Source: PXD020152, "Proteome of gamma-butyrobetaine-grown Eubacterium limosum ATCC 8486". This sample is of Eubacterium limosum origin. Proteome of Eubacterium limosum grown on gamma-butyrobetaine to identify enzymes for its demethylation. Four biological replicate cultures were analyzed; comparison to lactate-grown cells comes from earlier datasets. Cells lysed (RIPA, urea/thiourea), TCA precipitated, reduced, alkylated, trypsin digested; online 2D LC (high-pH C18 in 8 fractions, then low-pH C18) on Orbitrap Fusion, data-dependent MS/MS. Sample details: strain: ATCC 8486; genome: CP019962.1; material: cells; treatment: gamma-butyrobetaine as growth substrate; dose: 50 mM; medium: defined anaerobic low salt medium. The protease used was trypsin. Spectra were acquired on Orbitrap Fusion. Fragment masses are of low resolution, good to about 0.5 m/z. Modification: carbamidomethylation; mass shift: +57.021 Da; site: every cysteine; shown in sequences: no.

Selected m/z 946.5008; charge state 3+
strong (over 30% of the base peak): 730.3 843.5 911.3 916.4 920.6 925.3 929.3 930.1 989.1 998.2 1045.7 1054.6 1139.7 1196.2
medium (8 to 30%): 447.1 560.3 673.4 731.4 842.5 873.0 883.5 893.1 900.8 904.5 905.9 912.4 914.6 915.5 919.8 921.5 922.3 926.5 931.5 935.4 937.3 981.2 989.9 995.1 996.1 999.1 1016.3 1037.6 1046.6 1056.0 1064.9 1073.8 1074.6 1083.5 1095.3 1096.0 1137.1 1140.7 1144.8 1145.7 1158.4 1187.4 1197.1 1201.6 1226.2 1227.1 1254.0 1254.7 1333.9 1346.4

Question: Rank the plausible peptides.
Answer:
- TATIYVSIFGTPEEKEEVLGLLDNAK | 99%

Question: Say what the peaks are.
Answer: 447.1 = y4, 560.3 = y5, 673.4 = y6, 730.3 = y7, 843.5 = y8, 842.5 = y15²⁺, 893.1 = y16²⁺, 995.1 = y18²⁺, 1095.3 = y20²⁺, 1144.8 = y21²⁺, 1226.2 = y22²⁺, 998.2 = b18²⁺, 1054.6 = b19²⁺, 1083.5 = b20²⁺, 1139.7 = b21²⁺, 1196.2 = b22²⁺, 1254.0 = b23²⁺, 1346.4 = b25²⁺, 989.1 = b18-H2O²⁺, 1045.7 = b19-H2O²⁺, 731.4 = y7 iso1

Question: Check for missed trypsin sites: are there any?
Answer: The enzyme failed to cut after K15, giving a count of 1.

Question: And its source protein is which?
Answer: Ribosome-binding factor A (rbfA, A0AAC9QXN1), residues 48 to 73.

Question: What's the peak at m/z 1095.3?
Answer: m/z: 1095.3 | Ion: y20²⁺ | Description: the last 20 residues (SIFGTPEEKEEVLGLLDNAK), charge 2+

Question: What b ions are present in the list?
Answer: b18, b19, b20, b21, b22, b23 and b25.